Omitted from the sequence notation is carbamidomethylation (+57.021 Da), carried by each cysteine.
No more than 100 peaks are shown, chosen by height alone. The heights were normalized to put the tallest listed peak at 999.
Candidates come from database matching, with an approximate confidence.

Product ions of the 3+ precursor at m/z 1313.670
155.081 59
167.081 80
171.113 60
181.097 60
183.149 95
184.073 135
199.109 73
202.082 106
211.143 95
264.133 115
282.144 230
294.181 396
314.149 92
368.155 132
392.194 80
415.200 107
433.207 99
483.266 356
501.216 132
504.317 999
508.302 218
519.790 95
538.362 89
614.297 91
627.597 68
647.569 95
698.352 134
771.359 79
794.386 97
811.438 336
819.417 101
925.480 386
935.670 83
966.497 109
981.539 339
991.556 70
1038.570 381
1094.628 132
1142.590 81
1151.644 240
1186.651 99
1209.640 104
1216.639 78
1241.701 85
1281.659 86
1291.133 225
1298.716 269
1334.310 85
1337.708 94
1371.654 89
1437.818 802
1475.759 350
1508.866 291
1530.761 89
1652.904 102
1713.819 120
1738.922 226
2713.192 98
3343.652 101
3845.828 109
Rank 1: SNPSFTLNQPFFFALMDDKTQ[+0.9840]APVFLGIITNPNPR (80%) / SNPSFTLNQPFFFALMDDKTQAPVFLGIITNPNPR selected as M+1 (5%) / none of these (15%)
Organism: Salmo salar
Ion assignments (first sequence): 1437.818 is y13 | 483.266 is y4 | 1475.759 is y26²⁺ | 981.539 is y9 | 811.438 is y7 | 1508.866 is y14 | 1738.922 is y16 | 184.073 is b2-H2O | 698.352 is y6 | 1094.628 is y10 | 368.155 is b4-H2O | 202.082 is b2 | 433.207 is int(PSFT) | 1530.761 is y27-H2O²⁺ | 1241.701 is y11 | 392.194 is int(PFF) | 991.556 is y18²⁺

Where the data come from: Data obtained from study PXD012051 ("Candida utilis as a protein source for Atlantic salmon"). Sample origin: Salmo salar. Sample details: material: blood plasma. The proteins were cleaved with trypsin. For these measurements the instrument was Q Exactive.